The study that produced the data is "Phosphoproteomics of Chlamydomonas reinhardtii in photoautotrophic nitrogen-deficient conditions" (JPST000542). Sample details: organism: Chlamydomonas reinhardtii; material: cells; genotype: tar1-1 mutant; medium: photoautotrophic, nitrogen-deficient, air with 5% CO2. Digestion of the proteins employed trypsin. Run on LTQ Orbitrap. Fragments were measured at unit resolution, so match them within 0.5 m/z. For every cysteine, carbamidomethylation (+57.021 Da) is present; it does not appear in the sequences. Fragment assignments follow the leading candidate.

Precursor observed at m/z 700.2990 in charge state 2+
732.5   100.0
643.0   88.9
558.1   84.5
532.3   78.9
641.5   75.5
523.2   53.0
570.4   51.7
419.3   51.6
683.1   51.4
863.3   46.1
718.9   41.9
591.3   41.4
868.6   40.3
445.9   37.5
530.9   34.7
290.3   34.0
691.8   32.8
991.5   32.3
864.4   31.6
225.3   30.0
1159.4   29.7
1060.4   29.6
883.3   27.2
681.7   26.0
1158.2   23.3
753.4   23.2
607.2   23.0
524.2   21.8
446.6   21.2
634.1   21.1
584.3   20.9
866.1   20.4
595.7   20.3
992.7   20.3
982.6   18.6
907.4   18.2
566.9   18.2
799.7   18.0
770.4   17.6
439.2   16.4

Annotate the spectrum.
mz,ion
290.3,y2
419.3,y3
532.3,y4
732.5,y6
863.3,y7
991.5,y8
1158.2,y9
868.6,b7
1060.4,y9-H3PO4
530.9,y9-H3PO4^2+
225.3,b2-NH3
439.2,b4-H3PO4
570.4,b5-H3PO4
641.5,b6-H3PO4
770.4,b7-H3PO4
864.4,y7 13C
992.7,y8 13C

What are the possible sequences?
LQS(+79.97)QMAELEDR 99%

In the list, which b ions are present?
b7.

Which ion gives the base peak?
The ion at m/z 732.5 is y6, corresponding to the last 6 residues (AELEDR), charge 1+.

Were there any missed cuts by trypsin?
Zero.